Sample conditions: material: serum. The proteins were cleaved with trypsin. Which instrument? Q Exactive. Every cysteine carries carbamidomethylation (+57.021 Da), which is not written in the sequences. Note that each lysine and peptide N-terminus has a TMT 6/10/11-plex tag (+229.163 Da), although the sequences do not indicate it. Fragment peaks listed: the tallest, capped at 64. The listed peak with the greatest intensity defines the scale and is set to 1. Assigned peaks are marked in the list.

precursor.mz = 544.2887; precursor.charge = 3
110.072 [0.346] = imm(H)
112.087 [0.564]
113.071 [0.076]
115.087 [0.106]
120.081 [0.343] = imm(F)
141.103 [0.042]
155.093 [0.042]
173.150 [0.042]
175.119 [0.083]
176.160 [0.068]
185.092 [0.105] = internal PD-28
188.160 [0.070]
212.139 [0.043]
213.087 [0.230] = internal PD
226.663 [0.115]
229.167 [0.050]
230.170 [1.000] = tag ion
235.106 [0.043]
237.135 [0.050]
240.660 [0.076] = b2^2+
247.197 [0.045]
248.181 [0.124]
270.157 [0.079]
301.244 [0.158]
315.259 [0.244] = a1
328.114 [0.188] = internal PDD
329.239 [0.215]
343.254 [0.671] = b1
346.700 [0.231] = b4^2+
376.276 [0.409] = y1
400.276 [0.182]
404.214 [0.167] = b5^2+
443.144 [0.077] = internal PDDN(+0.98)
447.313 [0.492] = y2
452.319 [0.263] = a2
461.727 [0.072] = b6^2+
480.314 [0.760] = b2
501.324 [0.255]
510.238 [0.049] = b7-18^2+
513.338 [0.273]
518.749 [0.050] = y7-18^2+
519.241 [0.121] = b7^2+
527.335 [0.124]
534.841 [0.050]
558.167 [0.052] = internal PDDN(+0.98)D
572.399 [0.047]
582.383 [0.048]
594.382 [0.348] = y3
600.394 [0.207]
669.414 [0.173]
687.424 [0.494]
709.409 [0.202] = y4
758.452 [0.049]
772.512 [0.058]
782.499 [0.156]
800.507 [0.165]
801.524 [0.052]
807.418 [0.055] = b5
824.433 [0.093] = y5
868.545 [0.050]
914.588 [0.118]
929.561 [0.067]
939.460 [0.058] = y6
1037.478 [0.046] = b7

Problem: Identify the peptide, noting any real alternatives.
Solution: LHPDDN(+0.98)DFAK [0.99]

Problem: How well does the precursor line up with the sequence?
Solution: Theoretical m/z = 544.2874, thus error = +2.4 ppm.